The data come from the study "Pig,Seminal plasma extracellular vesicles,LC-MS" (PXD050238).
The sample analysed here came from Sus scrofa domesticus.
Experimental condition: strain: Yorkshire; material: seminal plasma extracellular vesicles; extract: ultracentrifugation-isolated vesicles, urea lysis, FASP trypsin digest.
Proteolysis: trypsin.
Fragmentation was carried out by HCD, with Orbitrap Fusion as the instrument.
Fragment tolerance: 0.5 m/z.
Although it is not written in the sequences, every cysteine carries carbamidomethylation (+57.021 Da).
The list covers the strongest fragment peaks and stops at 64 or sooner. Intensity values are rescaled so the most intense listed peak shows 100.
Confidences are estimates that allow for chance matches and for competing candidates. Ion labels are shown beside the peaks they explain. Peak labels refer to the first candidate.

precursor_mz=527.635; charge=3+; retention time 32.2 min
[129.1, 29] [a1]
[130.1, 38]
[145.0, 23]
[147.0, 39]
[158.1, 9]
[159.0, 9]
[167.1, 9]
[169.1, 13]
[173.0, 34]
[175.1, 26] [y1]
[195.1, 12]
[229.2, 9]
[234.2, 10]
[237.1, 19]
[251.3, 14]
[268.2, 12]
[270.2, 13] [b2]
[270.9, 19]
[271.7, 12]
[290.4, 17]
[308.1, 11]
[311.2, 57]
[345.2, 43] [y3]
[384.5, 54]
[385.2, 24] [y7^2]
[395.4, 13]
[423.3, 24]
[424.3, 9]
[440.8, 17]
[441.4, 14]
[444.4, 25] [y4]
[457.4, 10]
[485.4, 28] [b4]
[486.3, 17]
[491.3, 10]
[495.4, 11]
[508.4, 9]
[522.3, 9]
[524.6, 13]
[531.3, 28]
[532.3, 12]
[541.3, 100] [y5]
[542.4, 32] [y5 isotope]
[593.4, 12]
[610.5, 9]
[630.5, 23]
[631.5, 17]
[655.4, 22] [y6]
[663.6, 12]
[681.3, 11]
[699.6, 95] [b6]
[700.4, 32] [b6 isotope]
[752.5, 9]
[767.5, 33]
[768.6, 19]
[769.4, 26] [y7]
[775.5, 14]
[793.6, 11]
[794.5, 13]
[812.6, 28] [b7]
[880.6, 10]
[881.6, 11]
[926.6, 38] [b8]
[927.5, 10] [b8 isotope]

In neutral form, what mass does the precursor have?
The m/z less the proton mass (1.00728), all multiplied by 3, is 1579.883 Da.

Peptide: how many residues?
Its length is 14 residues.

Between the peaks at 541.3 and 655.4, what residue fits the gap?
The two peaks differ by 114.1; this matches asparagine (N), residue mass 114.0.

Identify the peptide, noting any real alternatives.
RLSQVDLNNPVAVR
Certainty: very high

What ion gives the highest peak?
The annotation at m/z 541.3 is y5, which stands for the last 5 residues (PVAVR), charge 1+.

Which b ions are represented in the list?
b2, b4, b6, b7 and b8.